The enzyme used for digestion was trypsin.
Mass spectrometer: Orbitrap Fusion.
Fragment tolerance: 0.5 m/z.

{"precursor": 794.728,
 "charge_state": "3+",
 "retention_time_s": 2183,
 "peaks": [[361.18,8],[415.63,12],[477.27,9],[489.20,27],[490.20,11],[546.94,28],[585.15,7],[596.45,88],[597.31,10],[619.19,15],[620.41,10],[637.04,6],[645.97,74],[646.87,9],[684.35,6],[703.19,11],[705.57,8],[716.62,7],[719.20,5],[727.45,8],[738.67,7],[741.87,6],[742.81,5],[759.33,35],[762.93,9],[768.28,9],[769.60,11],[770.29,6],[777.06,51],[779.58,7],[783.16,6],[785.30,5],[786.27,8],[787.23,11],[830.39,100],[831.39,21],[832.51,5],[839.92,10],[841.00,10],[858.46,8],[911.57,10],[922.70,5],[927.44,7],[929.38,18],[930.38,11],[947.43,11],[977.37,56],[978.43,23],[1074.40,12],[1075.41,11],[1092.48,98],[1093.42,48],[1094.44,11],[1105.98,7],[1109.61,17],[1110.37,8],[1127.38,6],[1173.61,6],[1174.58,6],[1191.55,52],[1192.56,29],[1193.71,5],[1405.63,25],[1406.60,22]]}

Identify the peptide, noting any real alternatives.
TALEDGTVAAYVVDFPNEETLK (0.99)

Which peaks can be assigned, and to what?
y3 361.18 | y7²⁺ 415.63 | y8²⁺ 489.20 | b11²⁺ or y9²⁺ 546.94 | b12²⁺ 596.45 | y5 619.19 | y11²⁺ or b13²⁺ 645.97 | b14²⁺ 703.19 | y12²⁺ 727.45 | a8 759.33 | y13²⁺ 762.93 | b15²⁺ 777.06 | b8 787.23 | y7 830.39 | y7 13C 831.39 | b9 858.46 | y17²⁺ 927.44 | b10 929.38 | b10 13C 930.38 | b18²⁺ 947.43 | y8 977.37 | y8 13C 978.43 | y9-H2O or b11-H2O 1074.40 | y9 or b11 1092.48 | y20²⁺ 1105.98 | b21-H2O²⁺ 1109.61 | y10-NH3 1174.58 | y10 or b12 1191.55 | b14 1405.63 | b14 13C 1406.60

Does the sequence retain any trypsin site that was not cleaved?
Missed sites: 0.